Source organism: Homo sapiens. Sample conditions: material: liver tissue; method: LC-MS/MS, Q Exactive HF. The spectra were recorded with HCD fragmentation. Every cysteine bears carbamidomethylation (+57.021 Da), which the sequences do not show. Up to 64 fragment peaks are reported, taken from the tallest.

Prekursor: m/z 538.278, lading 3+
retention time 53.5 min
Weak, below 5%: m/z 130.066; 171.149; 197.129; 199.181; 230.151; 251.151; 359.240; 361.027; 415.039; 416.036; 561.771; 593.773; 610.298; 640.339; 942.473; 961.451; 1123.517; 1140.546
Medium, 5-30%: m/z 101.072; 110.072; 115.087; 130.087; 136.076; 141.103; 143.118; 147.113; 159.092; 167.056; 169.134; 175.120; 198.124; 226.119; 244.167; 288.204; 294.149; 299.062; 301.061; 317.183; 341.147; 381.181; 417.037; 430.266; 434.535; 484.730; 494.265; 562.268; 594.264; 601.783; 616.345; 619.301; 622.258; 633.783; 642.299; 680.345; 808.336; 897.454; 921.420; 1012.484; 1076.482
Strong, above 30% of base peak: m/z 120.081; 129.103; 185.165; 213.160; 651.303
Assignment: LVVPQDGSHWLSM[Oxidation]K
Probability correct: 0.99
Modifications: oxidation on M13; Elemental formula: C72H113N19O21S; Monoisotopic mass: 1611.8079 Da; Matched intensity: 67%; Bond coverage: 9 of 13; Source protein: UDP-glucuronosyltransferase 1A6 (UGT1A6, P19224); Protein positions: 30-43
Annotated peaks: 147.113: y1, 294.149: y2, 381.181: y3, 494.265: y4, 680.345: y5, 961.451: y8, 1076.482: y9, 651.303: y11²⁺, 434.535: y11³⁺, 213.160: b2, 129.103: y1-H2O, 130.087: y1-NH3, 230.151: y2-CH4SO, 317.183: y3-CH4SO, 430.266: y4-CH4SO, 616.345: y5-CH4SO, 897.454: y8-CH4SO, 1012.484: y9-CH4SO, 1140.546: y10-CH4SO, 593.773: y10-H2O²⁺, 594.264: y10-NH3²⁺, 619.301: y11-CH4SO²⁺, 642.299: y11-H2O²⁺, 185.165: a2, 169.134: internal VP-CO, 197.129: internal VP, 198.124: internal PQ-CO, 226.119: internal PQ, 341.147: internal PQD, 622.258: internal PQDGSH, 101.072: Imm-Q, 110.072: Imm-H, 159.092: Imm-W